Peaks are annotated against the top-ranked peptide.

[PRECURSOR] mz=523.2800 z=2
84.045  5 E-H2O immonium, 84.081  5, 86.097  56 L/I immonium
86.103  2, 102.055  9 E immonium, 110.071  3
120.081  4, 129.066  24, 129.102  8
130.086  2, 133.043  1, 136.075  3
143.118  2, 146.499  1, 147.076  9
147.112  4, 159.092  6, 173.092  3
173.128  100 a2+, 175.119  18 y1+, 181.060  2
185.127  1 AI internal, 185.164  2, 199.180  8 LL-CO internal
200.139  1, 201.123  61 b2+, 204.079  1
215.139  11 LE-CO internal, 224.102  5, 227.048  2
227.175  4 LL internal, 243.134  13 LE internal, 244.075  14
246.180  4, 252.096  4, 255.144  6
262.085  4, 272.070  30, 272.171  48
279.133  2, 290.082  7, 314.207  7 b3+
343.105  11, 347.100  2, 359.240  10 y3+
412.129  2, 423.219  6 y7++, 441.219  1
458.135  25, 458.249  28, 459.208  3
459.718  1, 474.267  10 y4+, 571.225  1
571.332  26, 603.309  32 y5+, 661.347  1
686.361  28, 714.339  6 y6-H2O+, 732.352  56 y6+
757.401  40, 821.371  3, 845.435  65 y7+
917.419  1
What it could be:
- SLLEEDAIR	99%
Modifications: none
Calculated mass: 1044.5451 Da
Intensity explained: 55%
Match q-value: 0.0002

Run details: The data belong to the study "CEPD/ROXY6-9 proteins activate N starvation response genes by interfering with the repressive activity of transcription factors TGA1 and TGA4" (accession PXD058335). Sampled organism(s): Arabidopsis thaliana. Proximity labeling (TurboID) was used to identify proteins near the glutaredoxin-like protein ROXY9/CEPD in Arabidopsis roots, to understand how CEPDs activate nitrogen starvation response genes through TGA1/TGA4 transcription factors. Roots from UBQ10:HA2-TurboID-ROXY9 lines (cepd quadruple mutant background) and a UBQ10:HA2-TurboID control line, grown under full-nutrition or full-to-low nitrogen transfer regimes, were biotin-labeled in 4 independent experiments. Experimental condition: strain: Col-0; material: root; treatment: biotin 150 µM, 1 h; extract: streptavidin pull-down of biotinylated proteins. The protease used was trypsin. Instrument: Q Exactive HF. The peak lists were processed by MaxQuant, which moves fragments of known charge to their 1+ m/z.